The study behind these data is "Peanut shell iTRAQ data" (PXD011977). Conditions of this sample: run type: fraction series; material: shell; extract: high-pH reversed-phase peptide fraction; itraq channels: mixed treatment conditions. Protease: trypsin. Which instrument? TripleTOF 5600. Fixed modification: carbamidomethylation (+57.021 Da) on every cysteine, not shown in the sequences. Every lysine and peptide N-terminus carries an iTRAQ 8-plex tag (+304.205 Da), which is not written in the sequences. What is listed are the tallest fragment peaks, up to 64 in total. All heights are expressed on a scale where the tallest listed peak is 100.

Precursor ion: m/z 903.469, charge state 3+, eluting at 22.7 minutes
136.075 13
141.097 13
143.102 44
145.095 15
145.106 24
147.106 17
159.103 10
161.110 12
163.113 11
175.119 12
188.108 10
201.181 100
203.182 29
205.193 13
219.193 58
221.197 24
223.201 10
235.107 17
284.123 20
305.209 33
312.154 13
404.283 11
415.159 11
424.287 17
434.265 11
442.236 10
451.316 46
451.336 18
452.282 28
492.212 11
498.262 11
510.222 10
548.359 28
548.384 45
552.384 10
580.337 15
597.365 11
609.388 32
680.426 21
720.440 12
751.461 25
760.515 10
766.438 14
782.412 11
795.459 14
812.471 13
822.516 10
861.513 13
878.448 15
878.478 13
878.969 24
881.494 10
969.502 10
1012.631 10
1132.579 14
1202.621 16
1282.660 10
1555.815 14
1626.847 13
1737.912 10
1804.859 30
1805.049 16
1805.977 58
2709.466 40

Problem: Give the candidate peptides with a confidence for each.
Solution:
1. FQKPGEMEAEMAAAGTK (firm)

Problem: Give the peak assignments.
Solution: a1 = 424.287, y1 = 451.316, b1 = 452.282, b2 = 580.337, y3 = 609.388, y4 = 680.426, y5 = 751.461, b10(2+) = 878.478, b3 = 1012.631, y10 = 1282.660, b8 = 1555.815, b9 = 1626.847, b10-H2O = 1737.912